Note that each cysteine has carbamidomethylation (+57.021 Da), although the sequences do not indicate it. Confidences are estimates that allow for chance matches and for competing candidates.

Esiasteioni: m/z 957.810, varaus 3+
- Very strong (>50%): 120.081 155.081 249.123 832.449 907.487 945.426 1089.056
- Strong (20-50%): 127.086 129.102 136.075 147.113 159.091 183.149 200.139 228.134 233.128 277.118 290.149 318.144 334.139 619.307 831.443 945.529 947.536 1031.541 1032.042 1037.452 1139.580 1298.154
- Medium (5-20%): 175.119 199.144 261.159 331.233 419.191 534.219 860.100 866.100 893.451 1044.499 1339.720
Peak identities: Imm-F = 120.081 | y15(2+) = 907.487 | a2 = 249.123 | internal-GP = 155.081 | y18(2+) = 1089.056 | y19(2+) = 1139.580 | y17(2+) isotope = 1032.042 | internal-GPY = 318.144 | Imm-Y = 136.075 | b2 = 277.118 | internal-GP-CO = 127.086 | y22(2+) = 1298.154 | y1-H2O = 129.102 | b3 = 334.139 | Imm-W = 159.091 | y17(2+) = 1031.541 | y1 = 147.113 | y3 = 331.233 | internal-GPYT = 419.191
Rank 1: FEGPYTDFTPWTTEEQKLLEQALK [90%]
Modified residues: none; Calculated monoisotopic mass: 2870.4014 Da; Share of listed intensity explained: 58%; Protein match: DnaJ homolog subfamily C member 2 (DNAJC2, Q99543); Protein's organism: Homo sapiens; Precursor neutral mass: 2870.408 Da

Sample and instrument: The sample derives from Homo sapiens. Sample details: method: strong cation exchange fractionation; extract: strong cation exchange peptide fraction; fraction: SCX fraction X. The enzyme used for digestion was trypsin. Which fragmentation method? HCD.